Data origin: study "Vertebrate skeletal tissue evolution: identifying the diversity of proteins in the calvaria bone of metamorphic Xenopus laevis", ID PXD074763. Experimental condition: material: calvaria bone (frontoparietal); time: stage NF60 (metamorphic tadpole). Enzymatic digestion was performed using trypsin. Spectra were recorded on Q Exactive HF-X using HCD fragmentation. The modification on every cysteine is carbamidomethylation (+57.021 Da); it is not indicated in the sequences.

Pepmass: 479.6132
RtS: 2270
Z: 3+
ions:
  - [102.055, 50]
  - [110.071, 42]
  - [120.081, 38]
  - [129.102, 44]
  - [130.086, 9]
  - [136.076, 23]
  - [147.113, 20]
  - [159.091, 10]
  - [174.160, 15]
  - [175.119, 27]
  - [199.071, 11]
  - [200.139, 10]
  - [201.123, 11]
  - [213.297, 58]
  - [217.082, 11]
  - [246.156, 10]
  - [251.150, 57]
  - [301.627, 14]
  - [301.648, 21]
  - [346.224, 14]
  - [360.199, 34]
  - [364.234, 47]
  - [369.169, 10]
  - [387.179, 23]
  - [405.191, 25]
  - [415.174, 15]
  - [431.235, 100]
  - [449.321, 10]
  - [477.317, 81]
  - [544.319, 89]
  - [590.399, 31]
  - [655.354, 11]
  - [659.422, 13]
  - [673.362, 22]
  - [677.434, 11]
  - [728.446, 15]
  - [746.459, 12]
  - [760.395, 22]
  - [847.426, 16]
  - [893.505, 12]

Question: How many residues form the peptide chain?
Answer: Peptide length = 13 residues.

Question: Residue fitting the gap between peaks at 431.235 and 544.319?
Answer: The spacing comes out at 113.084. That corresponds to leucine or isoleucine (L/I), residue mass 113.084.

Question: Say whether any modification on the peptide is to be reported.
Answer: The answer is no.

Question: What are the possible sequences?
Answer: HLLLLSSELANAR
Reliability: 99%
Runners-up: none found

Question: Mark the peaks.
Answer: {"imm(E)": 102.06, "imm(H)": 110.07, "y1": 175.12, "int SE-H2O": 199.07, "int LS": 201.12, "int SE": 217.08, "y2": 246.16, "b2": 251.15, "b3-H2O": 346.22, "y3": 360.20, "b3": 364.23, "y4": 431.24, "a4": 449.32, "b4": 477.32, "y5": 544.32, "b5": 590.40, "y6-H2O": 655.35, "b6-H2O": 659.42, "y6": 673.36, "b6": 677.43, "b7-H2O": 746.46, "y7": 760.40, "y8": 847.43, "b8": 893.51}

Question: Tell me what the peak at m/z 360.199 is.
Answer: m/z 360.199 is assigned as y3, that is, the last 3 residues (NAR), charge 1+.

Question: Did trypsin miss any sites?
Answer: No missed cleavages.

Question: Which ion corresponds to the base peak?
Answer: At m/z 431.235: y4, corresponding to the last 4 residues (ANAR), charge 1+.

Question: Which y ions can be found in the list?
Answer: y1, y2, y3, y4, y5, y6, y7 and y8.